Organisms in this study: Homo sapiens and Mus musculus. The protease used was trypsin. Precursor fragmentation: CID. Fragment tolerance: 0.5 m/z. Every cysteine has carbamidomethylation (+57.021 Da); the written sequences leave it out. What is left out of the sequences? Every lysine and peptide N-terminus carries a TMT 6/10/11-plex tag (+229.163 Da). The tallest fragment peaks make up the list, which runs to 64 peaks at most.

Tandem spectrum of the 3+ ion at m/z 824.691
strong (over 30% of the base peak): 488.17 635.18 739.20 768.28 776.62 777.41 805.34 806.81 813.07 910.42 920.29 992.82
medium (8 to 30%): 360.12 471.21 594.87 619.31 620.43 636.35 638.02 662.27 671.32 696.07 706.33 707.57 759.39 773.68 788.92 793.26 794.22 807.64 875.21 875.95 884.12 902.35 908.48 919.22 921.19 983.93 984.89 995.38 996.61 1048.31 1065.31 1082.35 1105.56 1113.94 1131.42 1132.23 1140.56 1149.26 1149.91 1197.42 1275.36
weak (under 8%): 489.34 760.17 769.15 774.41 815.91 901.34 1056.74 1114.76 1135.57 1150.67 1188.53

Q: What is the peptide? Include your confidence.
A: ACSAGEDPNGSDSSDSAFQNAR (secure, 99%)

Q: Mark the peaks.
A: y3 360.12 | y4 488.17 | y4 isotope 489.34 | b4 619.31 | y5 635.18 | y5 isotope 636.35 | y13(2+) 671.32 | y6 706.33 | b13(2+) 739.20 | y15(2+) 776.62 | y7 793.26 | y7 isotope 794.22 | b6 805.34 | b16(2+) 884.12 | b7-18 902.35 | y8 908.48 | b17-18(2+) 910.42 | b17(2+) 919.22 | b7 920.29 | b7 isotope 921.19 | b18-18(2+) 983.93 | b18(2+) 992.82 | y9 995.38 | b19(2+) 1056.74 | y10 1082.35 | b20(2+) 1113.94 | b9 1131.42 | b9 isotope 1132.23 | b21-18(2+) 1140.56 | b21(2+) 1149.26 | b10 1188.53 | y11 1197.42 | b11 1275.36

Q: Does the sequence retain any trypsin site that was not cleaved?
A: Zero missed sites.